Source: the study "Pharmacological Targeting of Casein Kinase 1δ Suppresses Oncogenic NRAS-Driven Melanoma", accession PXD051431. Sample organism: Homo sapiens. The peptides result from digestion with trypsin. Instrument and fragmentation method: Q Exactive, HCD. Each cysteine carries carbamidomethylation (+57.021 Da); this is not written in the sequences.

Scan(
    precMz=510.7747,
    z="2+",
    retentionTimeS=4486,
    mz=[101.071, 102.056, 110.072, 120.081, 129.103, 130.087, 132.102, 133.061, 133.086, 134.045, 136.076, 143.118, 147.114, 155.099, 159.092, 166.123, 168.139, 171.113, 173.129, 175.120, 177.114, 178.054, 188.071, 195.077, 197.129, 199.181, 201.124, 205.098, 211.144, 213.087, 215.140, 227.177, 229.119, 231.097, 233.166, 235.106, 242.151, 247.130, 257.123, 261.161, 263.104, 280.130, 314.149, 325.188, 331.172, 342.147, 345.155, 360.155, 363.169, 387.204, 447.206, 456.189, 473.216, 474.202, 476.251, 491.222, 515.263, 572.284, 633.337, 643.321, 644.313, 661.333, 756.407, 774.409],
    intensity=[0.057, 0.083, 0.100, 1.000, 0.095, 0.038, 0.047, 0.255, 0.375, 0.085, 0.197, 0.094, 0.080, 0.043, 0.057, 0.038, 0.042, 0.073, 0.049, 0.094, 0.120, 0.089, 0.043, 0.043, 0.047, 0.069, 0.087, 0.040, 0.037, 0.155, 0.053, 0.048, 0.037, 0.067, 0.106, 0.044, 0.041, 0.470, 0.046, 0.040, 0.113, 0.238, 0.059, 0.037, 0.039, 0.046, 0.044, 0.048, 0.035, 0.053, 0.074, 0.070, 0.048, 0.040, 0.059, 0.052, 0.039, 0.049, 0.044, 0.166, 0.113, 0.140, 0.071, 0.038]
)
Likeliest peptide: QGASFLGILD (prob. 0.50) or QGASFIGILD (prob. 0.50)
Mass alone cannot separate the I and L versions.
Marked peaks for the first candidate: {"a1": 101.071, "imm(F)": 120.081, "y1": 134.045, "y2-18": 229.119, "y2": 247.130, "b3": 257.123, "internal GASF": 363.169, "b5-18": 473.216, "b5-17": 474.202, "b5": 491.222, "a7": 633.337, "b7-18": 643.321, "b7-17": 644.313, "b7": 661.333, "b8-18": 756.407, "b8": 774.409}